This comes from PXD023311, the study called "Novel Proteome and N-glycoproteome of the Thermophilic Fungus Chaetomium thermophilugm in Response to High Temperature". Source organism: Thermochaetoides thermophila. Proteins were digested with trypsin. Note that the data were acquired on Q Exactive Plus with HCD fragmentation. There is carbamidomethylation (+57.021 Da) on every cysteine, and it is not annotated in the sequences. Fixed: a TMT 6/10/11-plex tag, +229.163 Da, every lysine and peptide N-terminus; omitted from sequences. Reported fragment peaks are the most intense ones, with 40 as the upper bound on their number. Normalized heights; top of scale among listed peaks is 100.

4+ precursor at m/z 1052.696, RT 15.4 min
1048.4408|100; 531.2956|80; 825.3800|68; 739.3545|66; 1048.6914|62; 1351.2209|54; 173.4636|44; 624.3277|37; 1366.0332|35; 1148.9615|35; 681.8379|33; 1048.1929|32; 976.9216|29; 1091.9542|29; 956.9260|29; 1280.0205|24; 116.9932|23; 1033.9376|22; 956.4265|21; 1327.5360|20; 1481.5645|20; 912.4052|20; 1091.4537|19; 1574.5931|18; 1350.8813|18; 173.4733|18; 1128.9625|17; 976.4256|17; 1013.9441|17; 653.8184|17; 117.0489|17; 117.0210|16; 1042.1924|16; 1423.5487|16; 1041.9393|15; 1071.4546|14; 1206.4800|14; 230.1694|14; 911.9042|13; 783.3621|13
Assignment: EKTEDADDDGDFDDDDEEEEEEEEEEEKR
How sure: 90%
Chemical formula: C161[13C]12H258N37[15N]3O81
Theoretical neutral mass: 4206.7613 Da
Matched intensity: 75%
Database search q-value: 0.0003
From protein: Putative heat shock protein (CTHT_0008010, G0RZX9)
Protein positions: 495-523
Protein's organism: Chaetomium thermophilum
Precursor neutral mass: 4206.755 Da
Order not shown by the fragments: E1-D5, A6-D7, G10-D11, E22-R29
Peak identities: 230.1694 (cleaved tag), 531.2956 (b5^2), 624.3277 (b7^2), 653.8184 (y8^2), 681.8379 (b8^2), 739.3545 (b9^2), 825.3800 (b11^2), 911.9042 (y12^2), 912.4052 (y12^2 iso1), 956.4265 (b13^2), 956.9260 (b13^2 iso1), 976.4256 (y13^2), 976.9216 (y13^2 iso1), 1013.9441 (b14^2), 1033.9376 (y14^2), 1048.1929 (parent-18^4), 1048.4408 (parent-17^4), 1048.6914 (parent-17^4 iso1), 1071.4546 (b15^2), 1091.4537 (y15^2), 1091.9542 (y15^2 iso1), 1128.9625 (b16^2), 1148.9615 (y16^2), 1206.4800 (y17^2), 1280.0205 (y18^2), 1366.0332 (y20^2), 1423.5487 (y21^2)